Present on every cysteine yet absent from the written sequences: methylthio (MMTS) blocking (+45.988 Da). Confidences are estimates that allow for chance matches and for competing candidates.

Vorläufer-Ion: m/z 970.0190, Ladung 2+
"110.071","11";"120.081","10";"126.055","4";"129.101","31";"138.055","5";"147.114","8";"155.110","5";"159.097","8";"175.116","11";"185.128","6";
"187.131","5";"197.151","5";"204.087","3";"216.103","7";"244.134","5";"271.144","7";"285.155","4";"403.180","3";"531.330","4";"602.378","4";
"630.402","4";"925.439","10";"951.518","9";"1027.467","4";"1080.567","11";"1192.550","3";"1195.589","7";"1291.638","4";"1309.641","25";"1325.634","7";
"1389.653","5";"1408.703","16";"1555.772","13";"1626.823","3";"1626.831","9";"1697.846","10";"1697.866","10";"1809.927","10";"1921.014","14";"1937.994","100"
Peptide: KIAAFVNDESFIRDVSK
Confidence in the match: firm
Competing matches: none found
Formula: C87H139N23O27; Monoisotopic mass: 1938.0211 Da; Matched intensity: 37%; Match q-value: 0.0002; Source protein: Alpha-1,4 glucan phosphorylase (PYGL, A0AAD8CXU4); Protein positions: 516-532; Precursor neutral mass: 1938.023 Da
Ion assignments: 147.11 is y1, 951.52 is y8, 1080.57 is y9, 1195.59 is y10, 1309.64 is y11, 1408.70 is y12, 1555.77 is y13, 1626.82 is y14, 1697.85 is y15, 531.33 is b5, 630.40 is b6, 129.10 is y1-H2O, 1291.64 is y11-H2O, 120.08 is immonium F

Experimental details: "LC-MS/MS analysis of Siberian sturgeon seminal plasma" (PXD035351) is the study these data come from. Material from Acipenser baerii was analysed. Experimental condition: material: seminal plasma; treatment: LH-RH injection. The digest was prepared with trypsin. The instrument in this experiment was Orbitrap Exploris 480.